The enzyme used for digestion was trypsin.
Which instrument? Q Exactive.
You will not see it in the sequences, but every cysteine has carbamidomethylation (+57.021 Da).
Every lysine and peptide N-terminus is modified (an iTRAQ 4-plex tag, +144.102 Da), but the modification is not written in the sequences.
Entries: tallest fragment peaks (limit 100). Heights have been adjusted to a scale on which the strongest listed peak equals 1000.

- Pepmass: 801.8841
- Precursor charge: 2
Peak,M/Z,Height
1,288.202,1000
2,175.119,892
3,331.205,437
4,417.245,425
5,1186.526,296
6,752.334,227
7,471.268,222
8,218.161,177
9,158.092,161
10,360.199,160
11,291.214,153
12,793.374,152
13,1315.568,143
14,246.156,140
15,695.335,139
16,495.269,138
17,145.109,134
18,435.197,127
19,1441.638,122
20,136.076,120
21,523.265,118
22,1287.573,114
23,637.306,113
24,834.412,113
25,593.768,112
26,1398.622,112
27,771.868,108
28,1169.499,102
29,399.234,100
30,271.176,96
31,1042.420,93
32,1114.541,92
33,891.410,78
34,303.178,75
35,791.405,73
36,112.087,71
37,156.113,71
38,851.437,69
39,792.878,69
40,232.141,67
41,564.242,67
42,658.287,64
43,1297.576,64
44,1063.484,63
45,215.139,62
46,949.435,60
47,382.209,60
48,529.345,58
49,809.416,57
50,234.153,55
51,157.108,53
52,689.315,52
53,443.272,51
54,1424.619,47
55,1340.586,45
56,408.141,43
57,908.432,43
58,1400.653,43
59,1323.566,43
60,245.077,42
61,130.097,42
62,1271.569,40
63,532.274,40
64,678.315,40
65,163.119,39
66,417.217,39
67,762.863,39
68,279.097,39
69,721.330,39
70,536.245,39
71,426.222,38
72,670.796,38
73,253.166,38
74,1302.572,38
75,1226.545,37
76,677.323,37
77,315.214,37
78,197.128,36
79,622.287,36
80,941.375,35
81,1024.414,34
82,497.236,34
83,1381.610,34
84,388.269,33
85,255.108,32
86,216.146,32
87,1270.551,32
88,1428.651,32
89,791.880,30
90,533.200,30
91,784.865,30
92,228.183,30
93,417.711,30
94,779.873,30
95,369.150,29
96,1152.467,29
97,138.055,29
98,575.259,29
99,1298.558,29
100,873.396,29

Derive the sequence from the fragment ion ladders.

The precursor at m/z 801.8841, charge 2+, has a neutral mass of 1601.754 Da.

y ladder, read from the C-terminal end, beginning with water plus a proton (19.018):
y1 175.119: +156.101 = R
y2 288.202: +113.083 = L/I
y3 417.245: +129.043 = E
y4 532.274: +115.029 = D
y5 695.335: +163.061 = Y
y6 851.437: +156.102 = R
Mass difference, last y ion to MH+: 751.32 = an unassigned stretch

Reading from the N-terminal end, the b series starts at a proton (1.007):
b1 246.156: +245.149 = T with the terminal +144.10
b2 360.199: +114.043 = N
b3 523.265: +163.066 = Y
b4 637.306: +114.041 = N
b5 752.334: +115.028 = D
b6 908.432: +156.098 = R
b8 1186.526: +278.094 = perhaps D + Y, or F + M, or M + M(+15.99) (order unknown)
b9 1315.568: +129.042 = E
b10 1428.651: +113.083 = L/I
Interval from the last b ion to the full peptide (MH+ less H2O): 156.10 = R

The peptide in the match is TNYNDRYDEIR, at 1601.756 Da by calculation. The ladders do not distinguish L from I.

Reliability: almost certain, 99%
Fragment annotation: 112.087 Imm-R-NH3, 136.076 Imm-Y, 145.109 cleaved tag, 157.108 y1-H2O, 158.092 y1-NH3, 175.119 y1, 218.161 a1, 245.077 int(DE), 246.156 b1, 271.176 y2-NH3, 279.097 int(YD), 288.202 y2, 360.199 b2, 399.234 y3-H2O, 408.141 int(YDE), 417.217 y6-H2O^2+, 417.245 y3, 417.711 y6-NH3^2+, 426.222 y6^2+, 435.197 int(DRY), 495.269 a3, 523.265 b3, 532.274 y4, 564.242 int(RYDE), 593.768 b8^2+, 622.287 y9^2+, 637.306 b4, 658.287 b9^2+, 670.796 y10-NH3^2+, 677.323 y5-H2O, 678.315 y5-NH3, 695.335 y5, 752.334 b5, 792.878 prec-H2O^2+, 793.374 prec-NH3^2+, 834.412 y6-NH3, 851.437 y6, 891.410 b6-NH3, 908.432 b6, 949.435 y7-NH3, 1063.484 y8-NH3, 1169.499 b8-NH3, 1186.526 b8, 1226.545 y9-NH3, 1287.573 a9, 1315.568 b9, 1340.586 y10-NH3, 1400.653 a10, 1428.651 b10